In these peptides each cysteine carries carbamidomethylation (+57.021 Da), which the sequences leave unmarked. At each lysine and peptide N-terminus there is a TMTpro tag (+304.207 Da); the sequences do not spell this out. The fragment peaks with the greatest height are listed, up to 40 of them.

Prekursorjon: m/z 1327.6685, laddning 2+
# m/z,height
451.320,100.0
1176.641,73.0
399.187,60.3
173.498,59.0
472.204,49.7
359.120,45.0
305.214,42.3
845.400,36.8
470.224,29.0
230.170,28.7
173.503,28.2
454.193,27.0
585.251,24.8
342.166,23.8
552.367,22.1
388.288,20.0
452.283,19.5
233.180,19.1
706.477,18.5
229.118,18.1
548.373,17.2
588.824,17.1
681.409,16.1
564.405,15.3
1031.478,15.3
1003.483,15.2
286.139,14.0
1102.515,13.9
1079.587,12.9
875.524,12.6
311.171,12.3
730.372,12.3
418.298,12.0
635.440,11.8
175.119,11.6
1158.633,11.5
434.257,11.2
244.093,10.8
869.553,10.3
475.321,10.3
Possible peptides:
- FYDDWAPEYDQDVAALK (99%)
Modifications: only the fixed ones
Explained intensity: 36%
Order taken from the database: Y2-D3, P7-V13
Explained peaks: y_1+ at 451.320; internal DQD at 359.120; tag ion at 305.214; b_4+ at 845.400; b_1+ at 452.283; y_4+ at 706.477; y_2+ at 564.405; b_5+ at 1031.478; a_5+ at 1003.483; internal DVA at 286.139; b_6+ at 1102.515; b_3+ at 730.372; y_3+ at 635.440

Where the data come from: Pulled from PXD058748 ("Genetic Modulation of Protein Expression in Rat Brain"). The sample analysed here came from Rattus norvegicus. Experimental condition: material: whole brain. Proteolytic enzyme: trypsin. How were the spectra acquired? On Orbitrap Fusion, using HCD.